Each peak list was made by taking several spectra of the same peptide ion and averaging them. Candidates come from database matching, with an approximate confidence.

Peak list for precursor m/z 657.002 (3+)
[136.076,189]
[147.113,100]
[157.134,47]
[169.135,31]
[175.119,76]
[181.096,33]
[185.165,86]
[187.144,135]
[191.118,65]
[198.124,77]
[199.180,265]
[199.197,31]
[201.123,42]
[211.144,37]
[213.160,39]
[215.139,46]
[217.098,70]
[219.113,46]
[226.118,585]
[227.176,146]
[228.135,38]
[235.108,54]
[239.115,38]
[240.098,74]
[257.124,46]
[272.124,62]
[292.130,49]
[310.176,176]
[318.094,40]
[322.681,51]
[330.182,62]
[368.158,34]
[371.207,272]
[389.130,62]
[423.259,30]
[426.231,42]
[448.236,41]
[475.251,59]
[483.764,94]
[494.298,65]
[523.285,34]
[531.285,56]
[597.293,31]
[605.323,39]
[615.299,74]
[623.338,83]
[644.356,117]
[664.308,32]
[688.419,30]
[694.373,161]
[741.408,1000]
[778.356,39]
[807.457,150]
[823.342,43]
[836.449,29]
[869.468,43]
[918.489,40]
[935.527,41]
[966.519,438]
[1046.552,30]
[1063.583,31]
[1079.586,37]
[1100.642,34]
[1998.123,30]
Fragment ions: 147.113 y1 +K, 310.176 y2 +Y, 423.259 y3 +I, 494.298 y4 +A, 623.338 y5 +E, 694.373 y6 +A, 807.457 y7 +L, 935.527 y8 +Q, 1063.583 y9 +Q, 227.176 b2 +LL, 615.299 b6, 778.356 b7 +Y, 605.323 y5-H2O, 918.489 y8-NH3, 1046.552 y9-NH3, 523.285 y9-H2O^2+, 597.293 b6-H2O, 199.180 a2, 272.124 internal-AEA, 318.094 internal-SDD, 389.130 internal-ASDD, 136.076 immonium Y
Peptide call: LLASDDYQQQLAEAIYK [0.99]
Theoretical neutral mass: 1967.9840 Da | Share of listed intensity explained: 31%

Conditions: Organism: Escherichia coli. Fragmented by HCD.